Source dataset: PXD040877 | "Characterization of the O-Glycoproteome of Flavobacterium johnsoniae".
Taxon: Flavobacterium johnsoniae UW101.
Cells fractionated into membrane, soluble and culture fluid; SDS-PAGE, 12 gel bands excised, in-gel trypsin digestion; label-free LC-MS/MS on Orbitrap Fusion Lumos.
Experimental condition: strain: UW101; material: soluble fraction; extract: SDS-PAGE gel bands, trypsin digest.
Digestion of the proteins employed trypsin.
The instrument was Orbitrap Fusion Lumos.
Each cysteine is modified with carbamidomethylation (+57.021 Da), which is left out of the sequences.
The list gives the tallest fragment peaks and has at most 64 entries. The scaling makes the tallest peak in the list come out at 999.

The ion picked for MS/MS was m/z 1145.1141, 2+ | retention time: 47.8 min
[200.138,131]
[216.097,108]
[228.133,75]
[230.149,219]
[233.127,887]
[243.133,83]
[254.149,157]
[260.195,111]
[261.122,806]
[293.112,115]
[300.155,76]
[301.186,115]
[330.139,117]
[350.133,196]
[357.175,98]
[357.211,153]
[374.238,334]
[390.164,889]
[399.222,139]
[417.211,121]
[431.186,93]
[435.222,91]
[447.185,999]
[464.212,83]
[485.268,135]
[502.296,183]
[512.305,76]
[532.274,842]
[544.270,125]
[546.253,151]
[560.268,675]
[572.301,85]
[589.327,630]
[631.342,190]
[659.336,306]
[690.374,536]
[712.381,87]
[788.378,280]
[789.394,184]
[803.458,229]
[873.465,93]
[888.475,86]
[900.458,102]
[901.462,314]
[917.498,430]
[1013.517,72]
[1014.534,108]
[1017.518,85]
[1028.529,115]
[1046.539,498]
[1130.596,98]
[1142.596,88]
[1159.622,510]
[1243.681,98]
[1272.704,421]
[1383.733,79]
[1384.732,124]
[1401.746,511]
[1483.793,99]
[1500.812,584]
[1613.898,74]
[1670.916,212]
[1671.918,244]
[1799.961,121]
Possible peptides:
* TKPYEGIVELLENLTSQNIK [confident]
Elemental formula: C102H169N25O34; Mass error: -5.6 ppm; Explained intensity: 80%; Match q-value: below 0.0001; Protein match: phosphoglycolate phosphatase (Fjoh_1395, A5FK46); Protein positions: 87-106; Observed mass: 2288.214 Da; Residues the ladder does not order: T1-K2, P3-Y4, I19-K20
Marked peaks:
- 260.20: y2
- 374.24: y3
- 502.30: y4
- 589.33: y5
- 690.37: y6
- 803.46: y7
- 917.50: y8
- 1046.54: y9
- 1159.62: y10
- 1272.70: y11
- 1401.75: y12
- 1500.81: y13
- 1613.90: y14
- 1670.92: y15
- 1799.96: y16
- 230.15: b2
- 888.48: b8
- 1017.52: b9
- 1130.60: b10
- 1243.68: b11
- 357.21: y3-NH3
- 485.27: y4-NH3
- 572.30: y5-NH3
- 1028.53: y9-H2O
- 1142.60: y10-NH3
- 1383.73: y12-H2O
- 1384.73: y12-NH3
- 1483.79: y13-NH3
- 200.14: int. NL-CO
- 216.10: int. SQ
- 228.13: int. NL
- 233.13: int. PY-CO
- 243.13: int. EL
- 261.12: int. PY
- 293.11: int. YE
- 300.16: int. EGI
- 330.14: int. SQN
- 350.13: int. YEG
- 357.18: int. LEN
- 390.16: int. PYE
- 399.22: int. EGIV
- 431.19: int. TSQN
- 447.19: int. PYEG
- 560.27: int. PYEGI
- 659.34: int. PYEGIV
- 1671.92: y15 iso1